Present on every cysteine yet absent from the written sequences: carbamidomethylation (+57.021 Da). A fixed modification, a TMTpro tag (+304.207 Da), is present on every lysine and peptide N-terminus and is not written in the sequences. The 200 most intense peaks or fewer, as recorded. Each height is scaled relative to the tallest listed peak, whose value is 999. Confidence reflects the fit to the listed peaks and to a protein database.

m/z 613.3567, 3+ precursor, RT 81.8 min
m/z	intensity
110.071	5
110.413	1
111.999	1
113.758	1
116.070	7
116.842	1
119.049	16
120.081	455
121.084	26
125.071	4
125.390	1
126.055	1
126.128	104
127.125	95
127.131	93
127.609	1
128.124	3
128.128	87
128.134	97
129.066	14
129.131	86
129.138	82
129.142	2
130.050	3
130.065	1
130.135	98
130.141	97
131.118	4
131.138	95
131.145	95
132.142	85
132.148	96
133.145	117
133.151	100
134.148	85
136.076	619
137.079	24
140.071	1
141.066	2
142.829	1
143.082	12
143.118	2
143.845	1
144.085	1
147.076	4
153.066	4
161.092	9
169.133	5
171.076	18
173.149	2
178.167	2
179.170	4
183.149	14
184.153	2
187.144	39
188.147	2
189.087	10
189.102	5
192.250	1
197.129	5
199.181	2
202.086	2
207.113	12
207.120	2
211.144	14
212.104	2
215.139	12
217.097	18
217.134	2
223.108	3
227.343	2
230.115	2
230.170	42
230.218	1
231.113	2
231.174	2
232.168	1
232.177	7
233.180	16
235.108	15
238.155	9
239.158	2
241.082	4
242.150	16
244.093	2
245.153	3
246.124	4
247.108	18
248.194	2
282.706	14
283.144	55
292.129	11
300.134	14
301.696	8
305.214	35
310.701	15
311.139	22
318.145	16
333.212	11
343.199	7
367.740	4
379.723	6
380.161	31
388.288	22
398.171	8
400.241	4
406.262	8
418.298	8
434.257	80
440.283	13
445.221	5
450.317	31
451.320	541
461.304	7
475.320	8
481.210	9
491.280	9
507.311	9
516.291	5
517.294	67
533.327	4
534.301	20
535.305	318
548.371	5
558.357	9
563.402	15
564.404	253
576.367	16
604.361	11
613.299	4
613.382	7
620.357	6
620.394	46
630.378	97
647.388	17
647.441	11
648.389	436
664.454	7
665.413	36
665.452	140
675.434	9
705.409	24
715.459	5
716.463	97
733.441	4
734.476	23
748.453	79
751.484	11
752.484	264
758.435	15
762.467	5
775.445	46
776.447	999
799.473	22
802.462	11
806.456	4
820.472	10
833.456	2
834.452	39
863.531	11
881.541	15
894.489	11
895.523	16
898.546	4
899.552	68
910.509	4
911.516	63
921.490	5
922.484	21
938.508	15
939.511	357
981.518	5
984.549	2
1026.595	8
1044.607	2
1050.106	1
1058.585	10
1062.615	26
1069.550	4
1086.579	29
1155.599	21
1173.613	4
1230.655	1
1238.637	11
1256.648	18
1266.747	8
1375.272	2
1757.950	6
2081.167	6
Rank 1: ETLQYFSTLK
Chance of being right: 99%
Close rivals: none in contention
Mods: only the fixed ones; Theoretical neutral mass: 1837.0482 Da; Mass error: +0.0 ppm; Intensity explained: 87%; Bond coverage: 9 of 9; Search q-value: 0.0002; Protein match: Geranylgeranyl transferase type-2 subunit alpha (Rabggta, Q08602); Protein's organism: Rattus norvegicus; Precursor neutral mass: 1837.048 Da
Peak labels:
120.081 → F immonium
121.084 → F immonium M+1
126.128 → tag reporter
127.125 → tag reporter
127.131 → tag reporter
128.124 → tag reporter
128.128 → tag reporter
128.134 → tag reporter
129.131 → tag reporter
129.138 → tag reporter
129.142 → tag reporter
130.135 → tag reporter
130.141 → tag reporter
131.138 → tag reporter
131.145 → tag reporter
132.142 → tag reporter
132.148 → tag reporter
133.145 → tag reporter
133.151 → tag reporter
134.148 → tag reporter
136.076 → Y immonium
137.079 → Y immonium M+1
161.092 → ST-CO internal
171.076 → ST-H2O internal
187.144 → TL-CO internal
188.147 → TL-CO internal M+1
189.087 → ST internal
197.129 → TL-H2O internal
207.113 → FS-CO internal
215.139 → TL internal
217.097 → FS-H2O internal
235.108 → FS internal
242.150 → LQ internal
282.706 → y2++
283.144 → YF-CO internal
292.129 → QY internal
305.214 → intact tag
311.139 → YF internal
343.199 → TLQ internal
367.740 → y4-H2O++
380.161 → YFS-H2O internal
398.171 → YFS internal
406.262 → a1
434.257 → b1
451.320 → y1
507.311 → a2
517.294 → b2-H2O
535.305 → b2
564.404 → y2
620.394 → a3
630.378 → b3-H2O
647.441 → y3-H2O
648.389 → b3
665.452 → y3
734.476 → y4-H2O
748.453 → a4
752.484 → y4
758.435 → b4-H2O
776.447 → b4
881.541 → y5-H2O
899.552 → y5
911.516 → a5
922.484 → b5-NH3
939.511 → b5
1044.607 → y6-H2O
1058.585 → a6
1062.615 → y6
1069.550 → b6-NH3
1086.579 → b6
1155.599 → b7-H2O
1173.613 → b7
1256.648 → b8-H2O

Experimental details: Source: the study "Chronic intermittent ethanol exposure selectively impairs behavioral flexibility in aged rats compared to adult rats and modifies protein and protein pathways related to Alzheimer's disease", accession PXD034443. The sample comes from Rattus norvegicus. Sample details: material: hippocampus; time: young adult (8 weeks old at start); tmt mix: ethanol gavage and water gavage rats; fraction: 12. Proteins were subjected to digestion with trypsin. Acquisition instrument: Q Exactive HF.